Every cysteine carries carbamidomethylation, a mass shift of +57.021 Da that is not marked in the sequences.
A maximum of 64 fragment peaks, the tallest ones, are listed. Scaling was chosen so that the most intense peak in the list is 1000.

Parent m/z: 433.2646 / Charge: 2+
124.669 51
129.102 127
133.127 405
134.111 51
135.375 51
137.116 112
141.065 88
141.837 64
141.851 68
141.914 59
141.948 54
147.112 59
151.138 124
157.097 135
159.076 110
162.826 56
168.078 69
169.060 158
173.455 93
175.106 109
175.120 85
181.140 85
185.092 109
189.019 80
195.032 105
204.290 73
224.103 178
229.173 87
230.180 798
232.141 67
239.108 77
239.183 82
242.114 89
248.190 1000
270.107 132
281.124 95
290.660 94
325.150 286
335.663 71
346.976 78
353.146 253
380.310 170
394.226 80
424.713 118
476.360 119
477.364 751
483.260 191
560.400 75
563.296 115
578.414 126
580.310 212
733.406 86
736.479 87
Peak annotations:
151.14  y_1 +K(+4)
248.19  y_2 +P
380.31  y_3 +K(+4)
477.36  y_4 +P
239.18  y_4^2
578.41  y_5 +T
736.48  y_7 +GT
133.13  y_1-H2O
134.11  y_1-NH3
230.18  y_2-H2O
560.40  y_5-H2O
169.06  b_2-H2O
270.11  b_3-H2O
159.08  a_2
Candidates: {"EGTTPK(+4)PK(+4)": "99%"}
Theoretical neutral mass: 864.5156 Da
Precursor mass error: -1.2 ppm
Explained intensity: 50%
Cleavages seen: 6 of 7
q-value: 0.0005
Species: Homo sapiens
Stretches of unproven order: G2-T3

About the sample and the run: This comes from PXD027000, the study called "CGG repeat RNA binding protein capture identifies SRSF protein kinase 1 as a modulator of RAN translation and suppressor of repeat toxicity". Sample species: Homo sapiens. Sample conditions: strain: HEK293T; material: cells; extract: FLAG pull-down of PP7-tagged RNA. Digestion of the proteins employed trypsin. Which instrument and fragmentation? Orbitrap Fusion and HCD.